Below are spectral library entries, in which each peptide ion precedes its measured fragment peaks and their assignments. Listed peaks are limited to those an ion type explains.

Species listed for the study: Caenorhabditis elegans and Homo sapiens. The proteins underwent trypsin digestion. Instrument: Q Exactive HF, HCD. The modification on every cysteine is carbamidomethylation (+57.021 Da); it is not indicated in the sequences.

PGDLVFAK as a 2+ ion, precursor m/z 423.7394
70.065;1.00 = Imm-P
72.081;0.15 = Imm-V
84.081;0.12 = Imm-K-NH3
86.096;0.23 = Imm-L/I
120.081;0.17 = Imm-F
127.087;0.04 = a2
129.102;0.14 = y1-H2O
130.086;0.10 = y1-NH3
147.113;0.15 = y1
155.081;0.05 = b2
200.139;0.02 = y2-H2O
201.124;0.01 = y2-NH3
218.150;0.08 = y2
229.118;0.02 = internal DL
270.108;0.10 = b3
286.139;0.05 = internal GDL
328.187;0.02 = internal DLV
355.197;0.04 = a4
365.218;0.08 = y3
383.192;0.06 = b4
385.209;0.02 = internal GDLV
454.266;0.02 = a5
482.261;0.02 = b5
749.423;0.02 = y7
Posterior probability: 99%

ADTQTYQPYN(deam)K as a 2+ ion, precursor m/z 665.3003
101.071;0.24 = Imm-Q
129.102;0.58 = y1-H2O
130.086;0.28 = y1-NH3
136.075;0.37 = Imm-Y
147.113;0.73 = y1
159.076;0.13 = a2
187.071;0.27 = b2
244.129;0.15 = y2-H2O
262.139;0.92 = y2
376.149;0.13 = internal PYN(deam)
425.202;0.13 = y3
522.255;1.00 = y4
633.289;0.17 = y5-NH3
914.428;0.20 = y7
Posterior probability: 99%